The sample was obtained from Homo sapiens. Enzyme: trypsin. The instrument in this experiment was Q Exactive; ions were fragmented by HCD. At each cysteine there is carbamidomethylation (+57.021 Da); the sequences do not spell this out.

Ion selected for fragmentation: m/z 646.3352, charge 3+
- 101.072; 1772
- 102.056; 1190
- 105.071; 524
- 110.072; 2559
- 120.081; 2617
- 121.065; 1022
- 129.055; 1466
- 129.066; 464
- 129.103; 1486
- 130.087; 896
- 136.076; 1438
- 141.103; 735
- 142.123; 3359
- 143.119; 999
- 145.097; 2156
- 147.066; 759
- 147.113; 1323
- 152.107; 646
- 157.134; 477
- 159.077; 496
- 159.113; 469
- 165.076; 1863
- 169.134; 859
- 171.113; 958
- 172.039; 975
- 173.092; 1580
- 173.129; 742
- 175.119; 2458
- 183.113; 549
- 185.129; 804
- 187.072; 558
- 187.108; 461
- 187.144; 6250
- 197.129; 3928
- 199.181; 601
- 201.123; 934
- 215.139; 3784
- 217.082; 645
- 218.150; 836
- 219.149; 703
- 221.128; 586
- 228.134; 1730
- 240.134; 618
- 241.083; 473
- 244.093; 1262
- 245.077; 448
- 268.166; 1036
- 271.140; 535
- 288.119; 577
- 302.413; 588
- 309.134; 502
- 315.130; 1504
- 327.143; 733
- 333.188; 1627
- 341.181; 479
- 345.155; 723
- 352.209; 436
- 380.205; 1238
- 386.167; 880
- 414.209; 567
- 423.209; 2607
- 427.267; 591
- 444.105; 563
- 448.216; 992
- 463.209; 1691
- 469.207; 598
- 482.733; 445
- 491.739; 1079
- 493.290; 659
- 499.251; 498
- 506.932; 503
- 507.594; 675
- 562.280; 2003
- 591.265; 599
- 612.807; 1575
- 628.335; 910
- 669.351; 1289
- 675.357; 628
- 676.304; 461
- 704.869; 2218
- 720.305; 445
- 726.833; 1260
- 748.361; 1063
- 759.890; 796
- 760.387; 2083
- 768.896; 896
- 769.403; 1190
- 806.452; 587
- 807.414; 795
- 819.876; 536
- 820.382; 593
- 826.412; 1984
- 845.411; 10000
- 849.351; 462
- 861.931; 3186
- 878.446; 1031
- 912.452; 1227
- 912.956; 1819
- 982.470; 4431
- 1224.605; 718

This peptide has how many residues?
15 residues.

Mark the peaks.
y1+ +R: 175.119
y3+ +CQ: 463.209
y4+ +V: 562.280
y5+ +W: 748.361
y6+ +P: 845.411
y6++: 423.209
y7+ +H: 982.470
y7++: 491.739
y8+ +K(+114.04): 1224.605
y8++: 612.807
y9++ +L: 669.351
y10++ +A: 704.869
y11++ +Q: 768.896
y12++ +D: 826.412
y13++ +A: 861.931
y14++ +T: 912.452
b2+ +IT: 215.139
y11-NH3++: 760.387
b2-H2O+: 197.129
b3-H2O+: 268.166
a2+: 187.144
int TA-CO: 145.097
int AL-CO: 157.134
int AD-CO: 159.077
int TA: 173.092
int AL: 185.129
int AD: 187.072
int DQ: 244.093
int TAD: 288.119
int ADQ: 315.130
int K(+114.04)H-CO: 352.209
int K(+114.04)H: 380.205
int ADQA: 386.167
int ALK(+114.04): 427.267
int LK(+114.04)H: 493.290
imm Q: 101.072
imm H: 110.072
y11++ isotope: 769.403
y14++ isotope: 912.956

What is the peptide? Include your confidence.
ITADQALK(+114.04)HPWVCQR
Match confidence: almost certain, 99%

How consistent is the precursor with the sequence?
The deviation from the calculated m/z of 646.3319 is +5.2 ppm.